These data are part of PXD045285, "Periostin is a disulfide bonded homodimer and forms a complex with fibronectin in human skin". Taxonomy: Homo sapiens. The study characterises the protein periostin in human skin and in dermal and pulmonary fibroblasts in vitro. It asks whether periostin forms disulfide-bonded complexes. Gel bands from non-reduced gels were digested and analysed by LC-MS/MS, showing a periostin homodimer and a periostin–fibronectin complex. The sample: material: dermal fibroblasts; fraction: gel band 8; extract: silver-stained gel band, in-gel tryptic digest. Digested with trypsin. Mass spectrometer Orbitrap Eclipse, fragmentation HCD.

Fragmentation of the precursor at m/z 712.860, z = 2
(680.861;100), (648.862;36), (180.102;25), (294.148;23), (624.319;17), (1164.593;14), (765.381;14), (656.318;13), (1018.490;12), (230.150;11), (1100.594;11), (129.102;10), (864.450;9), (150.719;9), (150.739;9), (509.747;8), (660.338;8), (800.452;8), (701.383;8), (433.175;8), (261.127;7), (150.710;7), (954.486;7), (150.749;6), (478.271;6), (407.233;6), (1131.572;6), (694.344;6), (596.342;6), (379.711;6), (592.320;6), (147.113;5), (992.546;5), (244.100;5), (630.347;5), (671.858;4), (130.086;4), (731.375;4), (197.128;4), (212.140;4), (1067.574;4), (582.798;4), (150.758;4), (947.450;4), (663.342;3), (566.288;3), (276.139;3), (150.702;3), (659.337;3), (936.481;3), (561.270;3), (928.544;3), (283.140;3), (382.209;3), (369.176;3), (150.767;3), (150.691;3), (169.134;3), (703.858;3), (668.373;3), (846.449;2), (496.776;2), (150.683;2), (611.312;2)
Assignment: IM[+15.9949]GDKVASEALM[+15.9949]K (high)
Molecular formula: C59H105N15O21S2
Share of listed intensity explained: 71%
Protein: Periostin (POSTN, Q15063)
Position in protein: 290-302
Species: Homo sapiens
Precursor neutral mass: 1423.705 Da
Matched peaks: 147.11 (y1); 294.15 (y2); 407.23 (y3); 478.27 (y4); 694.34 (y6); 765.38 (y7); 864.45 (y8); 992.55 (y9); 496.78 (y9 2+); 1164.59 (y11); 582.80 (y11 2+); 656.32 (y12 2+); 261.13 (b2); 433.18 (b4); 561.27 (b5); 660.34 (b6); 731.38 (b7); 947.45 (b9); 1018.49 (b10); 509.75 (b10 2+); 1131.57 (b11); 566.29 (b11 2+); 129.10 (y1-H2O); 130.09 (y1-NH3); 230.15 (y2-CH4SO); 276.14 (y2-H2O); 630.35 (y6-CH4SO); 701.38 (y7-CH4SO); 800.45 (y8-CH4SO); 928.54 (y9-CH4SO); 1100.59 (y11-CH4SO); 624.32 (y12-CH4SO 2+); 197.13 (b2-CH4SO); 369.18 (b4-CH4SO); 596.34 (b6-CH4SO); 954.49 (b10-CH4SO); 1067.57 (b11-CH4SO); 680.86 (precursor-CH4SO 2+); 703.86 (precursor-H2O 2+)